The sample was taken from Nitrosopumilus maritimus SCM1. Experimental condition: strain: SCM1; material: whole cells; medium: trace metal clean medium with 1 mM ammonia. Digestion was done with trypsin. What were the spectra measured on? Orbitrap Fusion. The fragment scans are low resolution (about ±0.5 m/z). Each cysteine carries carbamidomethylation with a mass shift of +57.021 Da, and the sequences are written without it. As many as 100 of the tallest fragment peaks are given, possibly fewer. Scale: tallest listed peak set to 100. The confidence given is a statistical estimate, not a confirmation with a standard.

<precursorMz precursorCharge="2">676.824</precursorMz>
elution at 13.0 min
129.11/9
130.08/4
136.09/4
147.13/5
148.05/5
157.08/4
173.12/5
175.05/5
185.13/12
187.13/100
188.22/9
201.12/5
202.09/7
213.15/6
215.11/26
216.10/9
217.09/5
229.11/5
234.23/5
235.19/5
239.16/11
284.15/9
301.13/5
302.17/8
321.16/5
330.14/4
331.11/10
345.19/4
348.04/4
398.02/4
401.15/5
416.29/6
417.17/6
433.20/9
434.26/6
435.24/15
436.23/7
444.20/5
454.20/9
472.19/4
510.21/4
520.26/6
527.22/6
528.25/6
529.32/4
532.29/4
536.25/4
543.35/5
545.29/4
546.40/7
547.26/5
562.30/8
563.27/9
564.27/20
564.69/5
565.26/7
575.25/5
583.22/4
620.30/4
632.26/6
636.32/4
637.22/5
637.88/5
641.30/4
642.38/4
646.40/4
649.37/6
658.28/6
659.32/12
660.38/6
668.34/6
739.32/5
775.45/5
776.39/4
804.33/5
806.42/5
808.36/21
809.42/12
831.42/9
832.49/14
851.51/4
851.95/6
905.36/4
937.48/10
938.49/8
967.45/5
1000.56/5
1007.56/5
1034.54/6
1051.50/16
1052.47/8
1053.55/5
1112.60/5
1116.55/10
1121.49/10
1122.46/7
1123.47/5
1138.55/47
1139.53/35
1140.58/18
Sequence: TLSNEMIENSSK
Assignment confidence: 0.99
Modifications: none
Calculated monoisotopic mass: 1351.6289 Da
Intensity explained: 47%
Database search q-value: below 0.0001
Organism: Nitrosopumilus maritimus
Peak identities:
147.13	y1
234.23	y2
321.16	y3
435.24	y4
564.27	y5
808.36	y7
937.48	y8
1051.50	y9
1138.55	y10
215.11	b2
302.17	b3
416.29	b4
545.29	b5
129.11	y1-H2O
1121.49	y10-NH3
284.15	b3-H2O
527.22	b5-H2O
658.28	b6-H2O
187.13	a2
659.32	b6-NH3 or y6-H2O
809.42	y7 M+1
1052.47	y9 M+1
1122.46	y10-NH3 M+1
1139.53	y10 M+1